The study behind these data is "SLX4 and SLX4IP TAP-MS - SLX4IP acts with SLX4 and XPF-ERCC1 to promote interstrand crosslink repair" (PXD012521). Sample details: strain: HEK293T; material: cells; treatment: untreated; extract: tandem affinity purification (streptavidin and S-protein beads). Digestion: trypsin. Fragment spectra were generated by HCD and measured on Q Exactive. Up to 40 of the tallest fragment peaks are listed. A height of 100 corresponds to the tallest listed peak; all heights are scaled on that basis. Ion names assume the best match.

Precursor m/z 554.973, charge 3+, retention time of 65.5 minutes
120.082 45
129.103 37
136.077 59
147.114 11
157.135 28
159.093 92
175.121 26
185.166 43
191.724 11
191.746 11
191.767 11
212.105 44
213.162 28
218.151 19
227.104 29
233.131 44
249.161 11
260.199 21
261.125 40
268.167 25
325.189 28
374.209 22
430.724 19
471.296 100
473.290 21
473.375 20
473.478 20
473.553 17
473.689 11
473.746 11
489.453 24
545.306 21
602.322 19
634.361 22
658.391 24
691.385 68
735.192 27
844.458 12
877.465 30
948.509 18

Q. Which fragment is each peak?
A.
| m/z | ion |
|---|---|
| 147.11 | y(1) |
| 260.20 | y(2) |
| 471.30 | y(4) |
| 634.36 | y(5) |
| 691.39 | y(6) |
| 877.47 | y(7) |
| 948.51 | y(8) |
| 213.16 | b(2) |
| 602.32 | b(5) |
| 129.10 | y(1)-H2O |
| 430.72 | y(7)-NH3^2 |
| 185.17 | a(2) |
| 212.11 | PN internal |
| 227.10 | EP internal |
| 233.13 | PY-CO internal |
| 261.13 | PY internal |
| 325.19 | PNL internal |
| 374.21 | PYI internal |
| 136.08 | Y immonium |
| 159.09 | W immonium |

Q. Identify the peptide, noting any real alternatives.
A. IVEPYIAWGYPNLK
Conf.: 0.99

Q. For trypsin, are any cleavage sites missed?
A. No, none.

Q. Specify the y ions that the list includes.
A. y1, y2, y4, y5, y6, y7 and y8.

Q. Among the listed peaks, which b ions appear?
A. b2 and b5.

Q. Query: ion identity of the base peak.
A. m/z 471.296, ion y(4), the last 4 residues (PNLK), charge 1+.